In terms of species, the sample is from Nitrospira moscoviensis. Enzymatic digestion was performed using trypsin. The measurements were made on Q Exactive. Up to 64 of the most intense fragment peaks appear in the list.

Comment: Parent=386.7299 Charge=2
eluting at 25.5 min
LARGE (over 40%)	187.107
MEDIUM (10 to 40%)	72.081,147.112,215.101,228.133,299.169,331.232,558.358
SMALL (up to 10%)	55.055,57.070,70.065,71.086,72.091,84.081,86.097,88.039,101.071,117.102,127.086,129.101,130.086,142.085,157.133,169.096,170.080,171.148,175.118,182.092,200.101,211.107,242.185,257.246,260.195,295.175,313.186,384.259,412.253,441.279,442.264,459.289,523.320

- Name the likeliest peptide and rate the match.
  DVVQALK (high)

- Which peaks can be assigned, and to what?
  [(72.08, "imm(V)"), (84.08, "imm(K-NH3)"), (86.10, "imm(L/I)"), (88.04, "a1"), (101.07, "imm(Q)"), (129.10, "y1-H2O"), (130.09, "y1-NH3"), (147.11, "y1"), (187.11, "a2"), (200.10, "internal-QA"), (215.10, "b2"), (228.13, "internal-VQ"), (242.19, "y2-H2O"), (260.20, "y2"), (299.17, "internal-VQA"), (313.19, "internal-QAL"), (331.23, "y3"), (412.25, "internal-VQAL"), (441.28, "y4-H2O"), (442.26, "y4-NH3"), (459.29, "y4"), (558.36, "y5")]

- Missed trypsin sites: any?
  It has none.

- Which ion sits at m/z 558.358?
  Ion: y5. m/z: 558.358. Corresponds to the last 5 residues (VQALK), charge 1+.